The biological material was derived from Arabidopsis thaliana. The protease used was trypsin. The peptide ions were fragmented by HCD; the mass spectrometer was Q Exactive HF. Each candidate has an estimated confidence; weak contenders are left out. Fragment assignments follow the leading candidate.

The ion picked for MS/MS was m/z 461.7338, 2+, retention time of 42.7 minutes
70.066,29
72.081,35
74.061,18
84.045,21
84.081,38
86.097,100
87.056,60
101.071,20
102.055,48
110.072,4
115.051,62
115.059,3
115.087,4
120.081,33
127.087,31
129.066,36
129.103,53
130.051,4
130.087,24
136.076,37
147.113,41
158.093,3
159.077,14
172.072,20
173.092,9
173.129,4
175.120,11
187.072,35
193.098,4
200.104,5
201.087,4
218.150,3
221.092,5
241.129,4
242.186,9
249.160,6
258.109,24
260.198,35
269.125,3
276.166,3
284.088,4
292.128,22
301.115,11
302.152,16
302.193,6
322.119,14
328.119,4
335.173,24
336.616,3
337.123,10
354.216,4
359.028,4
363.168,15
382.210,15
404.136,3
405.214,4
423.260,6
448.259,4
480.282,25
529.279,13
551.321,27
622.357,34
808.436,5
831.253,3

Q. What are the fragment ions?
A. L/I immonium at 86.097, b1 at 115.051, a1 at 87.056, y1-H2O at 129.103, E immonium at 102.055, y1 at 147.113, K-NH3 immonium at 84.081, Y immonium at 136.076, internal AG at 129.066, y2 at 260.198, internal GE at 187.072, y6 at 622.357, y5 at 551.321, y4 at 480.282, internal GEA at 258.109, y1-NH3 at 130.087, internal AGY at 292.128, E-H2O immonium at 84.045, b2 at 172.072, internal AG-CO at 101.071, internal AAGY at 363.168, internal GE-CO at 159.077, b3 at 301.115, y2-H2O at 242.186, internal EA-CO at 173.092, y3 at 423.260, internal GY at 221.092, internal AAG at 200.104, internal EA at 201.087, internal AGYI at 405.214, internal GY-CO at 193.098, y5 2+ at 276.166

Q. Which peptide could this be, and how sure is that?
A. [Carbamyl]-AGEAAGYIK [85%]; else anything else [15%]

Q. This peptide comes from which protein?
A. (thale cress) hypothetical protein (AT9943_LOCUS9247, A0A7G2EGW6), residues 703 to 711 (shared; other genes: 5).